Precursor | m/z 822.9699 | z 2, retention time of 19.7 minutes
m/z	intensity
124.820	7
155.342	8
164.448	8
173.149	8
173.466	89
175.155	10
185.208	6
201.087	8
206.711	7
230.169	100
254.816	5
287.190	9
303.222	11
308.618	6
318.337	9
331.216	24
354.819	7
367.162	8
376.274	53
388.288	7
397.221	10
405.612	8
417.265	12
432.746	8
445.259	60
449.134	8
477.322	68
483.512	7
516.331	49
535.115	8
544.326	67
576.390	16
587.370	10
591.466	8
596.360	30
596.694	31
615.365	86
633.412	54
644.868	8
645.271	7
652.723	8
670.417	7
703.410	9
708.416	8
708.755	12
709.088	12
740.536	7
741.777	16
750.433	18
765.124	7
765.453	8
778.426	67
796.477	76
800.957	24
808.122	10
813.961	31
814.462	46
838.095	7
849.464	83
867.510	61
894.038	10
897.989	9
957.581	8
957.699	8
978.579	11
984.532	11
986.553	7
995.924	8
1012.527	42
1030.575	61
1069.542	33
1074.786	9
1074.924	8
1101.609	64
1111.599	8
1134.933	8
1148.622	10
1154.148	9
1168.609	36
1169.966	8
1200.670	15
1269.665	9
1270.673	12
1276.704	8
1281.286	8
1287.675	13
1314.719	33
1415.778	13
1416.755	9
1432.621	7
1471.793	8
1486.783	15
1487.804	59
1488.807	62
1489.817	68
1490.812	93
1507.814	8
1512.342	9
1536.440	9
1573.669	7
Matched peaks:
intact tag 230.17
a1 303.22
b1 331.22
y1 376.27
a2 417.27
b2 445.26
y2 477.32
a3 516.33
b3 544.33
y3 576.39
a4 587.37
b4 615.37
y4 633.41
a5 750.43
b5 778.43
y5 796.48
parent-H2O(2+) 813.96
parent-NH3(2+) 814.46
b6 849.46
y6 867.51
a7 984.53
b7 1012.53
y7 1030.58
b8 1069.54
y8 1101.61
b9 1168.61
y9 1200.67
b10 1269.67
b10 M+1 1270.67
y10 1314.72
Best hit: [TMT6plex]-TNVAYAYGVTK[TMT6plex], 99%
Modified residues: a TMT 6/10/11-plex tag on the N-terminus and a TMT 6/10/11-plex tag on K11
Elemental formula: C70[13C]8H123N15[15N]2O21
Explained intensity: 57%
Neutral mass: 1643.925 Da
Order not shown by the fragments: none

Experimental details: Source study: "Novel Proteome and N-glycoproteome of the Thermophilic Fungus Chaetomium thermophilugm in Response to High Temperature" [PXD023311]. The biological source of the sample is Thermochaetoides thermophila. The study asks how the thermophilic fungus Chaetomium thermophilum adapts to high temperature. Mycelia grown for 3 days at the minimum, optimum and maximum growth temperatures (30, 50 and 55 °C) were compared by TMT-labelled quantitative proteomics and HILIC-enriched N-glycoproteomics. The sample: strain: CGMCC 3.17990; material: mycelium; medium: CCM medium; time: 3 days growth; temperature: 30, 50 and 55 °C mixed in one TMT set; fraction: 2. The peptides result from digestion with trypsin. The instrument was Q Exactive Plus, and the fragmentation method was HCD.